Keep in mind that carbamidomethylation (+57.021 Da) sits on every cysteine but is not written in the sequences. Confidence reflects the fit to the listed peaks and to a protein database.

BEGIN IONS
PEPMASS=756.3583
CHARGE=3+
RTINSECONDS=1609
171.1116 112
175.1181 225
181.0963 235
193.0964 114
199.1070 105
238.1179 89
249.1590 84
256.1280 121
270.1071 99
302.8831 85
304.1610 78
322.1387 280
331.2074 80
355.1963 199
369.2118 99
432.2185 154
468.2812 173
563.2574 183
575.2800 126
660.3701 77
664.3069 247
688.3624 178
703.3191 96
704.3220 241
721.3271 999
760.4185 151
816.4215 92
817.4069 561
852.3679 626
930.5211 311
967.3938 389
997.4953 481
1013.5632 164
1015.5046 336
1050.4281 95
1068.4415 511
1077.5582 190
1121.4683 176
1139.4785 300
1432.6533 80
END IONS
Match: IPSAVGYQ[Deamidated]PTLATDMGTMQER, probability 95%
Molecular formula: C96H155N25O34S2 | Mass error: -3.5 ppm | Protein's organism: Mus musculus | Precursor neutral mass: 2266.053 Da
Fragment assignments:
mz,ion
721.3271,y6
852.3679,y7
817.4069,b8
1068.4415,y9
997.4953,b10-H2O
967.3938,y8
1015.5046,b10
1139.4785,y10
664.3069,y5
181.0963,int(PT-H2O)
175.1181,y1
355.1963,int(PSAV)
563.2574,y4
688.3624,b7
1121.4683,y10-H2O
468.2812,b5
432.2185,y3
575.2800,int(PSAVGY)
256.1280,int(PSA)
171.1116,int(AV)
199.1070,int(PT)
369.2118,b4
703.3191,y6-H2O
1050.4281,y9-H2O
238.1179,int(PSA-H2O)
1432.6533,y13-H2O
304.1610,y2
660.3701,a7

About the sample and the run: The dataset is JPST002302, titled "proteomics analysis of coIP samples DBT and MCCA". The sample material stems from Mus musculus. Recorded for this sample: treatment: anti-DBT antibody pull-down. The proteins had been digested by trypsin. Instrument used: Q Exactive. Fragmentation used: HCD.